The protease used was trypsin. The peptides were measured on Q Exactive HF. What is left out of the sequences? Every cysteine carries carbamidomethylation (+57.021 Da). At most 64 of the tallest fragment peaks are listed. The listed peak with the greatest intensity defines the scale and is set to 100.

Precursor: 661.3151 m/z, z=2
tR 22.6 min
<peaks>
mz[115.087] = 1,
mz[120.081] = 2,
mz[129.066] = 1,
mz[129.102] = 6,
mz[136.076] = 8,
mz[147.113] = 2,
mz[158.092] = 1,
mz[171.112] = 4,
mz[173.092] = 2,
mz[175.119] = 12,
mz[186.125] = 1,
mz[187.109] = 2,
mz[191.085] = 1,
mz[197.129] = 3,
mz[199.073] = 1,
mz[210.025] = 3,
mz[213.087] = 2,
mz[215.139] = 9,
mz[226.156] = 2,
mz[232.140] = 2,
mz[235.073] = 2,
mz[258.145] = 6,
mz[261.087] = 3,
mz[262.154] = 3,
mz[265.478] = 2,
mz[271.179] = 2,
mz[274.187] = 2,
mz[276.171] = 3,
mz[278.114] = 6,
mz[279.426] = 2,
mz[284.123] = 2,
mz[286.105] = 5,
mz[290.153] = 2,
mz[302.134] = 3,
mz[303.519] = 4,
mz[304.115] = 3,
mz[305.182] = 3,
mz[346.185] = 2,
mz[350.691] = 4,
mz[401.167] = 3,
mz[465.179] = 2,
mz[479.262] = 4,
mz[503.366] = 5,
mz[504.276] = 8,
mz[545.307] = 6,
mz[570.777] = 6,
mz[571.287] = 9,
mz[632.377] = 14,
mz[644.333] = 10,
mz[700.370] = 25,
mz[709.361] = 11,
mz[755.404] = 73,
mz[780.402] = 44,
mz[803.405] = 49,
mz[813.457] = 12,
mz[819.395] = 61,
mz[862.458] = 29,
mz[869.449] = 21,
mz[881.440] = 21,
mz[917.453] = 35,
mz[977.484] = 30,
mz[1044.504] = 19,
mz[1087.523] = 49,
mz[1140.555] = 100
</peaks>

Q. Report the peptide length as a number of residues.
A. 11 residues.

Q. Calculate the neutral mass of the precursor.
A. Take the m/z, subtract 1.00728, multiply what remains by 2, and you get 1320.616 Da.

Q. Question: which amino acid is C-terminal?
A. R, that is, arginine.

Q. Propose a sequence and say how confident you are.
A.
  YNYTASLYNGR | 0.99

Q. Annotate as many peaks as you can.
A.
| m/z | ion |
|---|---|
| 136.076 | immonium Y |
| 158.092 | y1-NH3 |
| 175.119 | y1 |
| 232.140 | y2 |
| 261.087 | b2-NH3 |
| 278.114 | b2 |
| 346.185 | y3 |
| 570.777 | y10-H2O++ |
| 709.361 | y6 |
| 780.402 | y7 |
| 881.440 | y8 |
| 1044.504 | y9 |
| 1140.555 | y10-H2O |

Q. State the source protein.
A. Coatomer subunit epsilon (CHLRE_13g592450v5, A8IWB5), residues 198 to 208.